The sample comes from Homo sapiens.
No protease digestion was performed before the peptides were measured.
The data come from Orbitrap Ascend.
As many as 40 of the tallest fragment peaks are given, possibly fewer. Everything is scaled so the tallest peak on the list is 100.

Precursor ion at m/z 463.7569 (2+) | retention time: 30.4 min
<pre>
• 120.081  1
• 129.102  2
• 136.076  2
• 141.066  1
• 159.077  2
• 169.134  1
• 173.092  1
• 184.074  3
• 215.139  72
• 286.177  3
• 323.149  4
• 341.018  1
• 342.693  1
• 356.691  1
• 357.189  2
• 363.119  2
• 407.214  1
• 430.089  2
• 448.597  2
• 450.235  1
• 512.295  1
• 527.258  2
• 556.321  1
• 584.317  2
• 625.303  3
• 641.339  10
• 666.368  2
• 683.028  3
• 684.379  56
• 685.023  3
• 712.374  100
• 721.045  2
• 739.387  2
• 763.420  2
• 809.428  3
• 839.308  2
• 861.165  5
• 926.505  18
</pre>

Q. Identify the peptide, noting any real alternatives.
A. AERVGAGAPV, probability 0.99

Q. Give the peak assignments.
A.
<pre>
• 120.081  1 none
• 129.102  2 none
• 136.076  2 none
• 141.066  1 none
• 159.077  2 none
• 169.134  1 none
• 173.092  1 a(2)
• 184.074  3 none
• 215.139  72 y(2)
• 286.177  3 y(3)
• 323.149  4 none
• 341.018  1 none
• 342.693  1 none
• 356.691  1 b(8)²⁺
• 357.189  2 b(3)
• 363.119  2 none
• 407.214  1 none
• 430.089  2 none
• 448.597  2 none
• 450.235  1 none
• 512.295  1 none
• 527.258  2 none
• 556.321  1 a(6)
• 584.317  2 b(6)
• 625.303  3 none
• 641.339  10 b(7)
• 666.368  2 none
• 683.028  3 none
• 684.379  56 a(8)
• 685.023  3 none
• 712.374  100 b(8)
• 721.045  2 none
• 739.387  2 none
• 763.420  2 none
• 809.428  3 b(9)
• 839.308  2 none
• 861.165  5 none
• 926.505  18 precursor
</pre>